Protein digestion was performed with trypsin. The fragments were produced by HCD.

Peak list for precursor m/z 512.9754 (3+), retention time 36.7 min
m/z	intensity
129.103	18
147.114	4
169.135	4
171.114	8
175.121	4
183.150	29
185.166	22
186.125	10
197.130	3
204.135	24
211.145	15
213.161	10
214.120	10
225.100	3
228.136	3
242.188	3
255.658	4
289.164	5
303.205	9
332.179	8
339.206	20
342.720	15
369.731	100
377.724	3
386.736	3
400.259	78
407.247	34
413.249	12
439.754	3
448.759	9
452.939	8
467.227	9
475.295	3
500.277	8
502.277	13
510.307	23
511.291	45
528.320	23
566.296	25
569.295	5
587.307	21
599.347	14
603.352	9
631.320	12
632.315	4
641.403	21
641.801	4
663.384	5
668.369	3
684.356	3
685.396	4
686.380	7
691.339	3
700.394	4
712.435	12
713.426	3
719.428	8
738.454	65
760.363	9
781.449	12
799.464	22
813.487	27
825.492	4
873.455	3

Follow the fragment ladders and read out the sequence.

The precursor's neutral mass is 1535.904 Da, given m/z 512.9754 and charge 3+.

With water plus a proton (19.018) as the starting point, the y ladder from the C-terminus reads:
y1 147.114: +128.096 = K
y2 204.135: +57.021 = G
y3 303.205: +99.070 = V
y4 400.259: +97.054 = P
y5 528.320: +128.061 = Q
y6 641.403: +113.083 = L/I
y7 738.454: +97.051 = P
y8 825.492: +87.038 = S
Subtracting the last y ion from MH+: 711.42 = residues not identified by this step

b series, read from the N-terminus, starting from a proton (1.007):
b2 213.161: +212.154 = a gap consistent with L/I + V
b? 599.347: +386.186 = residues not identified by this step
b? 712.435: +113.088 = L/I
b? 799.464: +87.029 = S

Sequence with mass gaps: (212.154 Da)(386.186 Da)LSPLQPVGK. L = Leu or Ile.

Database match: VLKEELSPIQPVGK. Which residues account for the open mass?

212.154 = VL (calculated 212.152)
386.186 = KEE (calculated 386.180)
Its calculated mass is 1535.892 Da, and the precursor gives 1535.904.

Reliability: 99%
Assignments: {"y1-H2O": 129.103, "y1": 147.114, "int PV-CO": 169.135, "int PI-CO": 183.150, "a2": 185.166, "y2-H2O": 186.125, "int PV": 197.130, "y2": 204.135, "int PI": 211.145, "b2": 213.161, "int LK": 242.188, "y3": 303.205, "int PIQ": 339.206, "y7²⁺": 369.731, "y4": 400.259, "y8²⁺": 413.249, "b8-H2O²⁺": 439.754, "b8²⁺": 448.759, "int LKEE": 500.277, "y5-NH3": 511.291, "y5": 528.320, "b5": 599.347, "y6": 641.403, "b6": 712.435, "y13²⁺": 719.428, "y7": 738.454, "b7-H2O": 781.449, "b7": 799.464, "y8": 825.492}